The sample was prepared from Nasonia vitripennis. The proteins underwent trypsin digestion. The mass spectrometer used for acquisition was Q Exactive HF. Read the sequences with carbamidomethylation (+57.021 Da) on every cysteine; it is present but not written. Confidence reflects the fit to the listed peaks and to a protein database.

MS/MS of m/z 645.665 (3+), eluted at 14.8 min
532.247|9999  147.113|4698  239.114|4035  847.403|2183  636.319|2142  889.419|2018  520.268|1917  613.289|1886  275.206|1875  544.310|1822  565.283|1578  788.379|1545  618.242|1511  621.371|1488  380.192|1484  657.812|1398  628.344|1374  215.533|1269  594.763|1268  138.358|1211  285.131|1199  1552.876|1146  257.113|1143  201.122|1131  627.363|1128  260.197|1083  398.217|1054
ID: IKHEIPAEQTEDGPDKK [strong]
Molecular formula: C83H135N23O30
Matched intensity: 34%
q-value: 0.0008
Protein: Ubiquitin carboxyl-terminal hydrolase (100122689, A0A7M7TC85)
Taxon: Nasonia vitripennis
Measured neutral mass: 1933.973 Da
Order not shown by the fragments: I1-K2, H3-I5, P6-Q9, E11-D12, G13-D15
Fragment ions:
y1 147.113
y2 275.206
y5 544.310
y7 788.379
y8 889.419
y12^2 657.812
y15^2 847.403
b5 621.371
internal HEI 380.192